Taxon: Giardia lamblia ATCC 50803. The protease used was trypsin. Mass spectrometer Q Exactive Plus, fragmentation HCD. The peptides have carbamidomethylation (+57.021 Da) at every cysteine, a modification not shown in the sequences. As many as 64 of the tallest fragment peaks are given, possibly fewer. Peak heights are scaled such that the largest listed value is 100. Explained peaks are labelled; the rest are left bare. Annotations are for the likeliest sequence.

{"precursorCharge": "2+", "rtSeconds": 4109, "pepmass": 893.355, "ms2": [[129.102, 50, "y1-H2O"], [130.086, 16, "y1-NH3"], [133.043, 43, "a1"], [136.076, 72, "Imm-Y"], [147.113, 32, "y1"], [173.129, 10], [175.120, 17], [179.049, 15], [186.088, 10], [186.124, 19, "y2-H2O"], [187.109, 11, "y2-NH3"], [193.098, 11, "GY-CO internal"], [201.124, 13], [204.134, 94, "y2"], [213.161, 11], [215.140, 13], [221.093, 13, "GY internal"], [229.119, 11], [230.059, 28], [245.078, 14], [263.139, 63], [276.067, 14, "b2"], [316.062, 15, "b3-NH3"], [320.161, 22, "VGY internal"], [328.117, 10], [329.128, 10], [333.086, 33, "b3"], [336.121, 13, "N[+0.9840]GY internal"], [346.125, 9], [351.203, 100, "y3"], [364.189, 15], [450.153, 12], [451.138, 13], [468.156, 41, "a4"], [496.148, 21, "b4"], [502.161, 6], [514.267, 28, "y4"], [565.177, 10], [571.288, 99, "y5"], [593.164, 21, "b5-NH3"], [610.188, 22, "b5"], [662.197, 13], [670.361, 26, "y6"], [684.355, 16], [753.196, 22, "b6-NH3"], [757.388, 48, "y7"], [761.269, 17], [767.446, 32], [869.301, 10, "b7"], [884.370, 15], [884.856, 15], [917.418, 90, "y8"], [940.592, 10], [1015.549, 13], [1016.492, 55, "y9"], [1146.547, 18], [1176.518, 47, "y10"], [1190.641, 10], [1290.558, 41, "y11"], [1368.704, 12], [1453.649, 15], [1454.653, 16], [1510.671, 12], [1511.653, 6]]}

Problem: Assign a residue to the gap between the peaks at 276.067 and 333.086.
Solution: A gap of 57.019 fits glycine (G), residue mass 57.021.

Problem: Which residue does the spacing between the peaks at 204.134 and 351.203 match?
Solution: The distance between the peaks is 147.069, which fits the residue mass of phenylalanine (F), 147.068.

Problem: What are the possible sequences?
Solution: CN[+0.9840]GYNCVCSVGYFGK, probability 99%

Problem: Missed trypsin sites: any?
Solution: None were missed.

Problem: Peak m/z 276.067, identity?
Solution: The peak at m/z 276.067 is b2: the first 2 residues (CN), charge 1+.